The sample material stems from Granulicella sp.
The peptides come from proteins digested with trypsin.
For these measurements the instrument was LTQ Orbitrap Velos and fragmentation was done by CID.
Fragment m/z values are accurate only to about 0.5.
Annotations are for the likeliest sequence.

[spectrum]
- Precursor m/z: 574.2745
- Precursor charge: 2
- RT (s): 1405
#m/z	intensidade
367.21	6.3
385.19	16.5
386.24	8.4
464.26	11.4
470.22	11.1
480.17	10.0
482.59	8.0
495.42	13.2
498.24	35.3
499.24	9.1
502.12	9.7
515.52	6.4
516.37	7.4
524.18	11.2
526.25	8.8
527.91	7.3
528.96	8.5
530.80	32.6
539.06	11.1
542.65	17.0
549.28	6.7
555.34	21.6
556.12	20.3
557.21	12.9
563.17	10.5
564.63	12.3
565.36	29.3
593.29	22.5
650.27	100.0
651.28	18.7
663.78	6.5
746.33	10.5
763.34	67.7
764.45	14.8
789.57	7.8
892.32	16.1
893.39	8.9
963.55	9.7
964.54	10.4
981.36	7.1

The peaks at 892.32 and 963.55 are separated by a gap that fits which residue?
The residue matching the gap of 71.23 is alanine (A), residue mass 71.04.

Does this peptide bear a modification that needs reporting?
Yes, this peptide has oxidation on M9.

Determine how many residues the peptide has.
The peptide has 11 residues.

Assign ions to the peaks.
y4 = 464.26, y5 +E = 593.29, y6 +G = 650.27, y7 +I = 763.34, y8 +E = 892.32, y9 +A = 963.55, y10^2 +P = 530.80, b4 = 385.19, b5 +I = 498.24, b6 +G = 555.34, y7-NH3 = 746.33, b4-H2O = 367.21, b5-H2O = 480.17, precursor-H2O^2 = 565.36, b5 M+1 = 499.24, y6 M+1 = 651.28, y7 M+1 = 764.45, y8 M+1 = 893.39

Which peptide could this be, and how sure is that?
SPAEIGEAM[Oxidation]AR 0.99

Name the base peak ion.
Assignment for m/z 650.27: y6, i.e. the last 6 residues (GEAMAR), charge 1+.

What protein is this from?
Succinate--CoA ligase [ADP-forming] subunit alpha (sucD, A0A7W7ZEZ4, Granulicella aggregans), residues 281 to 291.